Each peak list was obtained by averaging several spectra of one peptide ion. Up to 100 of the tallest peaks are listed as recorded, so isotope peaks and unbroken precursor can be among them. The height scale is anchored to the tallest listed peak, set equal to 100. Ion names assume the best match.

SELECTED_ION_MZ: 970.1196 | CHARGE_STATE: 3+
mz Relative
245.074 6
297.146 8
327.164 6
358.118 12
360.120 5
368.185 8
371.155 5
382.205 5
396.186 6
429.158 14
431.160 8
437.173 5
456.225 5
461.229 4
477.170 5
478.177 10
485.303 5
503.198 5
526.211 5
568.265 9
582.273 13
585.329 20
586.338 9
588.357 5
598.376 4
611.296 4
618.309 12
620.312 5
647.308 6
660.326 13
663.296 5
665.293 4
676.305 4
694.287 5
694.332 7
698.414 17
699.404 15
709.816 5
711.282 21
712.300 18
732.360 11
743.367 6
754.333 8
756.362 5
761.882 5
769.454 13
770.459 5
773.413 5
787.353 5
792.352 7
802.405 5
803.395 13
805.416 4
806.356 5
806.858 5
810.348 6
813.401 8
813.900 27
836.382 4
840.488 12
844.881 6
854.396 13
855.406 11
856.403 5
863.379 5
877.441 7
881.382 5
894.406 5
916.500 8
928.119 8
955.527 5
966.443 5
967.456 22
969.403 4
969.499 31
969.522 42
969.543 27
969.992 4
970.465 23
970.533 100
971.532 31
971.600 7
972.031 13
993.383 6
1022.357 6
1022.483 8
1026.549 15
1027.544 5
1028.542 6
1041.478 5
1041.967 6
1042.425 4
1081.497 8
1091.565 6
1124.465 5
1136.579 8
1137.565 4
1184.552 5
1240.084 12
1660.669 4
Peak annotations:
711.28	b7
585.33	y7
698.41	y8
1026.55	y12
429.16	b4
769.45	y9
358.12	b3
840.49	y10
586.34	y7 isotope
813.40	y19++
368.19	PAAAG internal
792.35	b8-H2O
810.35	b8
1028.54	y12 2nd isotope
1041.97	y24-NH3++ isotope
327.16	PAAS internal
371.16	GSQ[Deamidated]P internal
526.21	b5
863.38	b9-H2O
881.38	b9
382.21	PNAV internal
756.36	y18-NH3++
770.46	y9 isotope
1027.54	y12 isotope
955.53	y11
1041.48	y24-NH3++
Top candidate: [Acetyl]-AEDAPNAVAEGSQ[Deamidated]PAASEGSADAALPAAAGAK (high, 90%)
Intensity explained: 23%
Bond coverage: 13 of 31

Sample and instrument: The sample material stems from Zea mays. Peptide fragmentation: CID.